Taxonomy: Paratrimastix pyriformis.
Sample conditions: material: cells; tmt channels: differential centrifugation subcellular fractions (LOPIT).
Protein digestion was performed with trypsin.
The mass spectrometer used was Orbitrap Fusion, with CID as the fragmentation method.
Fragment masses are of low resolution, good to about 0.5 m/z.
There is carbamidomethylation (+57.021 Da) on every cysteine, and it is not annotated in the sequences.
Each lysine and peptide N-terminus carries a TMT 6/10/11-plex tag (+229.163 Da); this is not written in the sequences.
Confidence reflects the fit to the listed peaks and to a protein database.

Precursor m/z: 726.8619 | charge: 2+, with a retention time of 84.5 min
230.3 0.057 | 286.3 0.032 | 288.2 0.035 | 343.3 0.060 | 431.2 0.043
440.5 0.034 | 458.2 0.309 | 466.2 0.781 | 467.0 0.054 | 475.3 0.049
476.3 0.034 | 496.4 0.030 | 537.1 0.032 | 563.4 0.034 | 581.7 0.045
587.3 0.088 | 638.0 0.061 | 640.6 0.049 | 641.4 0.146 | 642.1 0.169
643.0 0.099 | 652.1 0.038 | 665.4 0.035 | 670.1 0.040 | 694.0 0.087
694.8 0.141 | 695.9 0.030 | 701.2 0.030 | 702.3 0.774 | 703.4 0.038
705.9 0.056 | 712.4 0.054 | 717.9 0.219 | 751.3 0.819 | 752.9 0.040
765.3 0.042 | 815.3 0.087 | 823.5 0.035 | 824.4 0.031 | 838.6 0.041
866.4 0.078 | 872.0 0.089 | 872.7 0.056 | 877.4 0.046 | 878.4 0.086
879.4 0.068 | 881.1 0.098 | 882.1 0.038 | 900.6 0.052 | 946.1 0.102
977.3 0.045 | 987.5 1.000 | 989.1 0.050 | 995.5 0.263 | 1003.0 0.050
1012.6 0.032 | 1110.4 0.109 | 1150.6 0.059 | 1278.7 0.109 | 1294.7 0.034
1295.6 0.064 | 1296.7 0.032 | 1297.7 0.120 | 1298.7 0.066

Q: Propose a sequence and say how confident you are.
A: LDEDLGDYQR
Confidence: secure, 99%

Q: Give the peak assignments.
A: 343.3: b1, 458.2: b2, 466.2: y3, 587.3: b3, 702.3: b4, 703.4: b4 iso1, 717.9: p-H2O++, 751.3: y6, 815.3: b5, 866.4: y7, 977.3: y8-H2O, 987.5: b7, 995.5: y8, 1110.4: y9, 1150.6: b8, 1278.7: b9

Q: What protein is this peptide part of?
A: MFS-type transporter (PAPYR_2293, A0ABQ8UQ13), residues 1385 to 1394.